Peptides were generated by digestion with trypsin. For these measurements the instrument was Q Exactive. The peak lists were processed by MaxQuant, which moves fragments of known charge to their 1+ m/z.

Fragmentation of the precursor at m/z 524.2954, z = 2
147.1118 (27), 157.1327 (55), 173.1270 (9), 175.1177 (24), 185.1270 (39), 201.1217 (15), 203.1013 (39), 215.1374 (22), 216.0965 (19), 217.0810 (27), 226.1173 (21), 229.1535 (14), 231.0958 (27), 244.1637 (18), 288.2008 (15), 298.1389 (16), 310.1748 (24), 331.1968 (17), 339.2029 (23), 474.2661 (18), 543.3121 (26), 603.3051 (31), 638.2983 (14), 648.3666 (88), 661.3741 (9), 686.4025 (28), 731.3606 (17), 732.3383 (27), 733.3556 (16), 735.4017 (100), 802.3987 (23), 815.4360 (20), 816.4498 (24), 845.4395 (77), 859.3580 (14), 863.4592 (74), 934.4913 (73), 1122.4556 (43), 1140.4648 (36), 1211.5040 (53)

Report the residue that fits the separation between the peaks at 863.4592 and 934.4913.
Delta = 71.0321; match: alanine (A) (residue mass 71.0371).

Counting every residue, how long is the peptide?
It contains 9 residues.

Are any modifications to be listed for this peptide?
Negative.

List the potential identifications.
LAQSPQLYK
Conf.: secure, 99%

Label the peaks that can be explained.
y6 735.40, y5 648.37, y7-18 845.44, y7 863.46, y8 934.49, a2 157.13, b2 185.13, y1 147.11, y2 310.17, internal PQL 339.20, internal PQ 226.12, internal QS 216.10

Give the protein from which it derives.
Aspartate--tRNA ligase, cytoplasmic (DARS1, P14868), residues 246 to 254.

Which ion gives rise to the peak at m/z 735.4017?
m/z 735.4017 is due to y6, that is, the last 6 residues (SPQLYK), charge 1+.

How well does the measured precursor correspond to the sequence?
Theoretical m/z = 524.2953, thus error = +0.2 ppm.